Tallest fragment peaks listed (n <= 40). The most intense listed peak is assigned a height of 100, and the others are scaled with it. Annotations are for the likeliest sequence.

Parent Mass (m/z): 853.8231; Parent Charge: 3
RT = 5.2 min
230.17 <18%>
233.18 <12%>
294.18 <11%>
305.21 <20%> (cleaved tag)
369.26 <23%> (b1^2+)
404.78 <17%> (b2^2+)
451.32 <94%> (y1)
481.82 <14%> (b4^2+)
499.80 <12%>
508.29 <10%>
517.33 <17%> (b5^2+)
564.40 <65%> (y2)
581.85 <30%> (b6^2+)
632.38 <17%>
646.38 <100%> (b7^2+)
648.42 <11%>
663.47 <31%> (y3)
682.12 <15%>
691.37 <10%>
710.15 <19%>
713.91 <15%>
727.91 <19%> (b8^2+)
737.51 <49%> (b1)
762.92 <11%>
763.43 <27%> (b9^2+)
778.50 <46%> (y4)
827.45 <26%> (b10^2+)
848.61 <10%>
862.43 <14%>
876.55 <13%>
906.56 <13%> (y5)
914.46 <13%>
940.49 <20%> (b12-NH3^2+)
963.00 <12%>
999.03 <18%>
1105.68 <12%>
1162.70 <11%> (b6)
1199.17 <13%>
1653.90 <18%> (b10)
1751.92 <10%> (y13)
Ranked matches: {"(tmtpro)-K(tmtpro)APGAEEYAQQDVLK(tmtpro)": 0.99}
Mods: a TMTpro tag on the N-terminus, a TMTpro tag on K1 and a TMTpro tag on K15; Molecular formula: C96[13C]21H190N22[15N]6O34; Monoisotopic mass: 2558.4526 Da; Precursor error: -2.0 ppm; Share of listed intensity explained: 71%; Taxon: Homo sapiens; Observed mass: 2558.447 Da; Cleavage: one end was not made by the enzyme

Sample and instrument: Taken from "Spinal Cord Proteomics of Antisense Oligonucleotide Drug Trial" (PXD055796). The sample is from Homo sapiens. Recorded for this sample: run type: fraction series; material: spinal cord tissue; extract: high-pH reversed-phase peptide fraction; fraction: 87. Cleaved with trypsin. The spectra come from Orbitrap Astral, and fragmentation was by HCD.